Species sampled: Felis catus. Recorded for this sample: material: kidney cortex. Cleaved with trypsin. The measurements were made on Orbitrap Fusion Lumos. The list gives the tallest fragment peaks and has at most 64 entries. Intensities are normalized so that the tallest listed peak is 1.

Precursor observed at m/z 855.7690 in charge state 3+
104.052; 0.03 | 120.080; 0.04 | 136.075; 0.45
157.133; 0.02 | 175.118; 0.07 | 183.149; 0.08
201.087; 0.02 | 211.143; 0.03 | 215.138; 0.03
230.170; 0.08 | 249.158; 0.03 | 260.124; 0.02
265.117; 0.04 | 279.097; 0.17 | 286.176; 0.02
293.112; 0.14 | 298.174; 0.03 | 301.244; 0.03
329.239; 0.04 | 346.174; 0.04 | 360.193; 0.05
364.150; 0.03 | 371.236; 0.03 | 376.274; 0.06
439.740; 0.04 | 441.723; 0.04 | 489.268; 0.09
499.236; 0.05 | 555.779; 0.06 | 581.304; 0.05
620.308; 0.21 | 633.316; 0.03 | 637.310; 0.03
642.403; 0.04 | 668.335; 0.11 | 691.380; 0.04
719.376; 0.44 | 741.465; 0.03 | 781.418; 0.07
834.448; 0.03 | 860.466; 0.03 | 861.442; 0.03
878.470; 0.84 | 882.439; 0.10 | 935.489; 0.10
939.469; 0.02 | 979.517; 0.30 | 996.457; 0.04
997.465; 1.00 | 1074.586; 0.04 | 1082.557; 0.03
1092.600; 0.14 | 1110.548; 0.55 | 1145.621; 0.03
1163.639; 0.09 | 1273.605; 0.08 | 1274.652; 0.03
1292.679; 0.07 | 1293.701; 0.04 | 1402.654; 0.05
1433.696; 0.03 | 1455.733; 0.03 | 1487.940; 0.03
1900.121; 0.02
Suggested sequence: (+229.16)-VC(+57.02)MVYDLYEALTPISTAYAR
Certainty: 0.99
Modifications: a TMT 6/10/11-plex tag on the N-terminus and carbamidomethylation on C2 | Calculated monoisotopic mass: 2564.2858 Da | Precursor mass error: -0.2 ppm | Explained intensity: 87% | Protein match: Bifunctional purine biosynthesis protein ATIC (ATIC, A0ABI7ZRX7) | Position in protein: 286-305 | Measured neutral mass: 2564.285 Da
What each peak is:
104.052; 0.03 immonium M | 120.080; 0.04 unassigned | 136.075; 0.45 immonium Y
157.133; 0.02 unassigned | 175.118; 0.07 y1+ | 183.149; 0.08 internal PI-CO
201.087; 0.02 internal EA | 211.143; 0.03 internal PI | 215.138; 0.03 internal LT
230.170; 0.08 whole tag | 249.158; 0.03 unassigned | 260.124; 0.02 internal STA
265.117; 0.04 internal YE-CO | 279.097; 0.17 internal YD | 286.176; 0.02 internal ALT
293.112; 0.14 internal YE | 298.174; 0.03 internal PIS | 301.244; 0.03 a1+
329.239; 0.04 b1+ | 346.174; 0.04 unassigned | 360.193; 0.05 unassigned
364.150; 0.03 internal YEA | 371.236; 0.03 unassigned | 376.274; 0.06 unassigned
439.740; 0.04 y8++ | 441.723; 0.04 unassigned | 489.268; 0.09 b2+
499.236; 0.05 unassigned | 555.779; 0.06 unassigned | 581.304; 0.05 y5+
620.308; 0.21 b3+ | 633.316; 0.03 unassigned | 637.310; 0.03 unassigned
642.403; 0.04 unassigned | 668.335; 0.11 y6+ | 691.380; 0.04 a4+
719.376; 0.44 b4+ | 741.465; 0.03 unassigned | 781.418; 0.07 y7+
834.448; 0.03 unassigned | 860.466; 0.03 y8-H2O+ | 861.442; 0.03 y8-NH3+
878.470; 0.84 y8+ | 882.439; 0.10 b5+ | 935.489; 0.10 unassigned
939.469; 0.02 unassigned | 979.517; 0.30 y9+ | 996.457; 0.04 unassigned
997.465; 1.00 b6+ | 1074.586; 0.04 y10-H2O+ | 1082.557; 0.03 a7+
1092.600; 0.14 y10+ | 1110.548; 0.55 b7+ | 1145.621; 0.03 y11-H2O+
1163.639; 0.09 y11+ | 1273.605; 0.08 b8+ | 1274.652; 0.03 unassigned
1292.679; 0.07 y12+ | 1293.701; 0.04 unassigned | 1402.654; 0.05 b9+
1433.696; 0.03 unassigned | 1455.733; 0.03 y13+ | 1487.940; 0.03 unassigned
1900.121; 0.02 unassigned